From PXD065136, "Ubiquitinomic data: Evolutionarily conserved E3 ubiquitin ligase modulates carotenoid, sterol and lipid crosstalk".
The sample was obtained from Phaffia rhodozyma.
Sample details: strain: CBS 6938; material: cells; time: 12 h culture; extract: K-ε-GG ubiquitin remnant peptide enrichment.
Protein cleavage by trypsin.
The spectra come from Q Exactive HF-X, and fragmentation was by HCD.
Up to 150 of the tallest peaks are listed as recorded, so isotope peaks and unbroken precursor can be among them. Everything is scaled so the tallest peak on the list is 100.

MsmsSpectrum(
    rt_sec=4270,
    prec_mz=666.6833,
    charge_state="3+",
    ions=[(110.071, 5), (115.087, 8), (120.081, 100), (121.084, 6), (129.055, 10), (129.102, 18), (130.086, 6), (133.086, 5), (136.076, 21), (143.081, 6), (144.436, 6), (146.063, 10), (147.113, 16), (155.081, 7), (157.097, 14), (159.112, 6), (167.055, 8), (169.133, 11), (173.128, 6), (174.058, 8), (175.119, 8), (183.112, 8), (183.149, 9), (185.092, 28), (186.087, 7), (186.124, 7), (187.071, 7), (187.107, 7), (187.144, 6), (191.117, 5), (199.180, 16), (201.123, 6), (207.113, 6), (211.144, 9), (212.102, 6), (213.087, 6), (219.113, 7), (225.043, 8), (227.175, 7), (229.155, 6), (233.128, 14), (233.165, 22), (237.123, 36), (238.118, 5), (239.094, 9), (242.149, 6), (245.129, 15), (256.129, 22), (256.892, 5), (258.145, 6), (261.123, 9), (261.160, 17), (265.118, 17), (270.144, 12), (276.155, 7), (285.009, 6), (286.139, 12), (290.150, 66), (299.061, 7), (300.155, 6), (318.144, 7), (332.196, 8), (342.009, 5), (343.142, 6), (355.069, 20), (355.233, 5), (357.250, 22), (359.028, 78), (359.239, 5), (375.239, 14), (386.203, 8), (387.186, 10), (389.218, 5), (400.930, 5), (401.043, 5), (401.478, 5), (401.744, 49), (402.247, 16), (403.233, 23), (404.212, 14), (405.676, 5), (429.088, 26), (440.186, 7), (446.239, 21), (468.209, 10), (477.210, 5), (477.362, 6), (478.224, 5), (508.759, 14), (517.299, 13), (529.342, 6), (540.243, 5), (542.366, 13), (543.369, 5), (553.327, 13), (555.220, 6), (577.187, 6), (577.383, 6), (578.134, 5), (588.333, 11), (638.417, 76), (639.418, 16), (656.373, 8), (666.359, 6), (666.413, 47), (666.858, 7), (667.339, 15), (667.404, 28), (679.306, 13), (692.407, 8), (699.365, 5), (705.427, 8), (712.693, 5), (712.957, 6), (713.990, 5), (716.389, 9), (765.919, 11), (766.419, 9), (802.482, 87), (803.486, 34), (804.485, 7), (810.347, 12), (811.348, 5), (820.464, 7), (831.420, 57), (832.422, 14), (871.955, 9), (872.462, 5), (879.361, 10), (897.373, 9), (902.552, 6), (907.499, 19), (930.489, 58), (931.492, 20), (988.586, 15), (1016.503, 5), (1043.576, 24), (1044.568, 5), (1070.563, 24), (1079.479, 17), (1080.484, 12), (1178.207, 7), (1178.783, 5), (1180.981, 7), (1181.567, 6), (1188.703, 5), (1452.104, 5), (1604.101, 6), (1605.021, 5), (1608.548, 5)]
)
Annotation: 129.102: y1-H2O, 130.086: y1-NH3, 136.076: Imm-Y, 147.113: y1, 157.097: a2, 185.092: b2, 238.118: b3-H2O, 256.129: b3, 318.144: PYG internal, 343.142: PNM internal, 357.250: y3, 401.744: y7++, 402.247: y7++ isotope, 446.239: PYGK internal, 468.209: b5, 542.366: y5, 543.369: y5 isotope, 555.220: PDPNM internal, 656.373: PYGKPL internal, 679.306: b7, 705.427: y6, 765.919: y14++, 766.419: y14++ isotope, 802.482: y7, 803.486: y7 isotope, 804.485: y7 2nd isotope, 810.347: b8, 811.348: b8 isotope, 871.955: y16++, 872.462: y16++ isotope, 879.361: b9-H2O, 897.373: b9, 988.586: y9, 1079.479: b11-H2O, 1080.484: b11-H2O isotope, 1188.703: y11
Rank 1: SPAPDPNMSLSVPYGKPLK
Posterior probability: 99%
Calculated monoisotopic mass: 1997.0292 Da; Precursor mass error: -0.6 ppm; Matched intensity: 27%; Cleavages seen: 12 of 18; Residues whose order the peaks leave open: S1-P2, P4-D5, P6-N7, S11-V12, G15-K16, P17-L18
Another precursor seems to contribute: AAFLVDQAIQEK (2+, m/z 666.86): 143.081: b2, 276.155: y2, 290.150: b3, 403.233: b4, 404.212: y3, 517.299: y4, 588.333: y5, 716.389: y6, 831.420: y7, 930.489: y8, 1043.576: y9